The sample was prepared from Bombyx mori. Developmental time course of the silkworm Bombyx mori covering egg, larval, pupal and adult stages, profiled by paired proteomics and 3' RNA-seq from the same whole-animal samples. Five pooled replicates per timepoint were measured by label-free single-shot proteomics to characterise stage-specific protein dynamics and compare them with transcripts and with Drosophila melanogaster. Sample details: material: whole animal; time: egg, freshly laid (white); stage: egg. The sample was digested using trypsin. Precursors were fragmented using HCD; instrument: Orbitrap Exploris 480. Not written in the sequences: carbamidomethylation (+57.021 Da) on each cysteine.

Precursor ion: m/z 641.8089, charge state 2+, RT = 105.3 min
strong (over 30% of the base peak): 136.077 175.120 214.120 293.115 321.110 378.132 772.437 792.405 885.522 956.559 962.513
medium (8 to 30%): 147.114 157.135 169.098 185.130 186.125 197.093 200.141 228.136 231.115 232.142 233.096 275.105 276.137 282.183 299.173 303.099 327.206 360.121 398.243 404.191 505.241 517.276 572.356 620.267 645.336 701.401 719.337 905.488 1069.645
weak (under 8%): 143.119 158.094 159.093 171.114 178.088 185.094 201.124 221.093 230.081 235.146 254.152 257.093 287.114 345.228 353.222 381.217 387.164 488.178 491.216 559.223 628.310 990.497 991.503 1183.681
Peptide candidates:
* (ac)-DYGLFQINDR: 0.55
* another sequence or form: 0.45
Precursor neutral mass: 1281.603 Da
Assignments:
175.12	y(1)
404.19	y(3)
517.28	y(4)
645.34	y(5)
792.41	y(6)
905.49	y(7)
962.51	y(8)
321.11	b(2)
378.13	b(3)
491.22	b(4)
158.09	y(1)-NH3
387.16	y(3)-NH3
628.31	y(5)-NH3
303.10	b(2)-H2O
360.12	b(3)-H2O
293.12	a(2)
143.12	int GL-CO
171.11	int GL
200.14	int IN-CO
221.09	int YG
228.14	int IN
230.08	int ND
276.14	int FQ
136.08	Imm-Y